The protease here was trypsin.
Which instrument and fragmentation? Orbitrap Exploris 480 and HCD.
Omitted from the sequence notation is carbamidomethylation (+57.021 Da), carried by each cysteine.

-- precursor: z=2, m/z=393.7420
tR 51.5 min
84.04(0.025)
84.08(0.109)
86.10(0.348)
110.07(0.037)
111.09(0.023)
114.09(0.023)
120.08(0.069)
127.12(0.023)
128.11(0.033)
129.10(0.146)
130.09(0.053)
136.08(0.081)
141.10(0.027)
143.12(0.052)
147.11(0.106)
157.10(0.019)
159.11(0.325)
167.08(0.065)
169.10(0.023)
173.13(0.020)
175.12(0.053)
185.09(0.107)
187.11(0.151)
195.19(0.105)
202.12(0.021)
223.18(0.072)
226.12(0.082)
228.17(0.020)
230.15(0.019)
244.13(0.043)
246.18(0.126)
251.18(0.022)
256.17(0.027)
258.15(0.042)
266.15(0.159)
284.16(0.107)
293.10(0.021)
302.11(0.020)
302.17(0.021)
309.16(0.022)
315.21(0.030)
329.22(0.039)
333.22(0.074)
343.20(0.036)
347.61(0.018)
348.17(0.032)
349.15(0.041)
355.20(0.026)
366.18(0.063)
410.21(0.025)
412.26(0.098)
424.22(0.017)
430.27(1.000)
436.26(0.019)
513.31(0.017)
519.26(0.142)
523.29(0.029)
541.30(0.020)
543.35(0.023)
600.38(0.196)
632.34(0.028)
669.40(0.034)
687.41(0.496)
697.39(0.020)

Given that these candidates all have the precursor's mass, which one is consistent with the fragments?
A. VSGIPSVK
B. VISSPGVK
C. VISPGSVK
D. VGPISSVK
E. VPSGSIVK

Best fit: A
Match counts for b and y ions: 10 for A, 4 for B, 5 for C, 6 for D and 5 for E.

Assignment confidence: confident, 99%
Assigned peaks: imm. K-NH3 at 84.08 | imm. L/I at 86.10 | y1-H2O at 129.10 | y1-NH3 at 130.09 | y1 at 147.11 | int PS-CO at 157.10 | a2 at 159.11 | int PS-H2O at 167.08 | b2-H2O at 169.10 | int PS at 185.09 | b2 at 187.11 | b3-H2O at 226.12 | y2-H2O at 228.17 | b3 at 244.13 | y2 at 246.18 | int SGI at 258.15 | int PSV-H2O at 266.15 | int PSV at 284.16 | y3-H2O at 315.21 | y3 at 333.22 | int SGIP at 355.20 | y4-H2O at 412.26 | y4 at 430.27 | b5-H2O at 436.26 | a6 at 513.31 | b6-H2O at 523.29 | b6 at 541.30 | y5 at 543.35 | y6 at 600.38 | y7-H2O at 669.40 | y7 at 687.41